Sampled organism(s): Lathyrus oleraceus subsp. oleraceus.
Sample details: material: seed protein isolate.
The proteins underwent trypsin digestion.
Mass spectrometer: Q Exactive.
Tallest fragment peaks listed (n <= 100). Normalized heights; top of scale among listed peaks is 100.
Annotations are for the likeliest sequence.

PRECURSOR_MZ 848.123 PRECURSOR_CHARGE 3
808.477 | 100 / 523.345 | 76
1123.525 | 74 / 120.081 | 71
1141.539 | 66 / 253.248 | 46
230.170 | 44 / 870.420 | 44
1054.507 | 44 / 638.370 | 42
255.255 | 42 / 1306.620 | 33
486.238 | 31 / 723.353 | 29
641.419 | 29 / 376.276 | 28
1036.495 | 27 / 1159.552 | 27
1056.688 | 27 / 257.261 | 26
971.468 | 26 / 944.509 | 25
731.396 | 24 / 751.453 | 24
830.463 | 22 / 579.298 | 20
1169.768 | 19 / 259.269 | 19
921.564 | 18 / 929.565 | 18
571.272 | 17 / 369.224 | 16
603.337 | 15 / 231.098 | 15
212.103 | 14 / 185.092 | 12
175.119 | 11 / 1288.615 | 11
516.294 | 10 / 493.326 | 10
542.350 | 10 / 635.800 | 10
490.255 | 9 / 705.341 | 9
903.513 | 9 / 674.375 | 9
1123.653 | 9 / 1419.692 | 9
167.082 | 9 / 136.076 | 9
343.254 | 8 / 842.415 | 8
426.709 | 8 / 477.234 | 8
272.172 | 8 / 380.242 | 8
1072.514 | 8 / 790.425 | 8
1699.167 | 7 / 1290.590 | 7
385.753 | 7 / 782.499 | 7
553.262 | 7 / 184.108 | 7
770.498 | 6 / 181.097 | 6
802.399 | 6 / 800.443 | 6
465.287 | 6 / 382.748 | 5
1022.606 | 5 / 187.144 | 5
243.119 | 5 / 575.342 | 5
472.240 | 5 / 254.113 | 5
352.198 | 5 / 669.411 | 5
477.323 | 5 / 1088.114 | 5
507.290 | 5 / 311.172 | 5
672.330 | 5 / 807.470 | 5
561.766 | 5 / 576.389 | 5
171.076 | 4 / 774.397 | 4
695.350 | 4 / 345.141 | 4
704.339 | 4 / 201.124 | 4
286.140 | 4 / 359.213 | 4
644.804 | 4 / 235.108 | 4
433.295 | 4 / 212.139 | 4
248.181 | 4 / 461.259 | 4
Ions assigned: 376.276 -> y1; 523.345 -> y2; 638.370 -> y3; 751.453 -> y4; 808.477 -> y5; 921.564 -> y6; 1022.606 -> y7; 1123.653 -> y8; 579.298 -> b3; 723.353 -> b5; 870.420 -> b6; 971.468 -> b7; 1072.514 -> b8; 1159.552 -> b9; 1306.620 -> b10; 1419.692 -> b11; 311.172 -> y3-NH3^2; 705.341 -> b5-H2O; 1054.507 -> b8-H2O; 1141.539 -> b9-H2O; 1288.615 -> b10-H2O; 235.108 -> internal SF; 286.140 -> internal GID; 120.081 -> imm(F); 230.170 -> intact tag
Proposed sequence: (+229.16)-FSDGSFTTSFITTIGIDFK(+229.16)
Estimated confidence: secure, 99%
Chemical formula: C113[13C]8H182N22[15N]2O35
Monoisotopic mass: 2541.3409 Da
Share of listed intensity explained: 47%
Bonds covered: 15 of 18
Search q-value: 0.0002